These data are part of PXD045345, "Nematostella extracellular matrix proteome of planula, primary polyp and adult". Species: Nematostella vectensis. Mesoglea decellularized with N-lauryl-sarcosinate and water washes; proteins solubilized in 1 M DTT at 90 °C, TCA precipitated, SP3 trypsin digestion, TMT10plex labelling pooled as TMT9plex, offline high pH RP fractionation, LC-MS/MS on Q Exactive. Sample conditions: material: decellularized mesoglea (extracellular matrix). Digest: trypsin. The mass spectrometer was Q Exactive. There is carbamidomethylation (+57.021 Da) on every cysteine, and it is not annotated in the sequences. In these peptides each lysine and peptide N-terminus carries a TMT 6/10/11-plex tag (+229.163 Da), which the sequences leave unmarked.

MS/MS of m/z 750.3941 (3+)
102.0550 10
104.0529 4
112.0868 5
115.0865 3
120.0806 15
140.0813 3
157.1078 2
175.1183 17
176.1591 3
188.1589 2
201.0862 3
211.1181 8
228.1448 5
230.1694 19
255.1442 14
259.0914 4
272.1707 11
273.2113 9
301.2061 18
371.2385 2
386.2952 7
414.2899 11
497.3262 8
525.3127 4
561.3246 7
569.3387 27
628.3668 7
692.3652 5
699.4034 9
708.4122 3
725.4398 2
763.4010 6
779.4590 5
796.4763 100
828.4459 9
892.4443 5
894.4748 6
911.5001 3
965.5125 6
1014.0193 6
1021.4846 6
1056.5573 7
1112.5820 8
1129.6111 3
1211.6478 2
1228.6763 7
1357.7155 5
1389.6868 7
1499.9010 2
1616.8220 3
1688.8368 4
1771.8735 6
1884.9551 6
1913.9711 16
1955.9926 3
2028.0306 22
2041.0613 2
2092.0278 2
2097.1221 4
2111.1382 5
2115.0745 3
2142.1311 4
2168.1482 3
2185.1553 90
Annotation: {"175.1183": "y1 +R", "272.1707": "y2 +P", "371.2385": "y3 +V", "569.3387": "y5 +PT", "725.4398": "y6 +R", "796.4763": "y7 +A", "911.5001": "y8 +D", "1129.6111": "y10 +FA", "1228.6763": "y11 +V", "1357.7155": "y12 +E", "1688.8368": "y15 +MAE", "301.2061": "b1 +A", "414.2899": "b2 +L", "561.3246": "b3 +M(+15.99)", "692.3652": "b4 +M", "763.4010": "b5 +A", "892.4443": "b6 +E", "1021.4846": "b7 +E", "157.1078": "y1-H2O", "255.1442": "y2-NH3", "708.4122": "y6-NH3", "894.4748": "y8-NH3", "965.5125": "y9-NH3", "1112.5820": "y10-NH3", "1211.6478": "y11-NH3", "1771.8735": "y16-CH4SO", "1884.9551": "y17-CH4SO", "497.3262": "b3-CH4SO", "628.3668": "b4-CH4SO", "699.4034": "b5-CH4SO", "828.4459": "b6-CH4SO", "1056.5573": "b8-CH4SO", "1389.6868": "b11-CH4SO", "1616.8220": "b13-CH4SO", "273.2113": "a1", "386.2952": "a2", "201.0862": "int(AE)", "228.1448": "int(AR)", "259.0914": "int(EE)", "102.0550": "immonium E", "104.0529": "immonium M", "112.0868": "immonium R-NH3", "120.0806": "immonium F", "230.1694": "cleaved tag"}
Interpretation: ALM(+15.99)MAEEVFADARPTVPR
ID confidence: 98%
Elemental formula: C95[13C]4H162N25[15N]O29S2
Intensity explained: 69%
Protein match: VWFA domain-containing protein (NEMVEDRAFT_v1g94121, A7RUS5)
Location: 100-117
Species: Nematostella vectensis
Observed mass: 2248.160 Da
Stretches of unproven order: F9-A10, P14-T15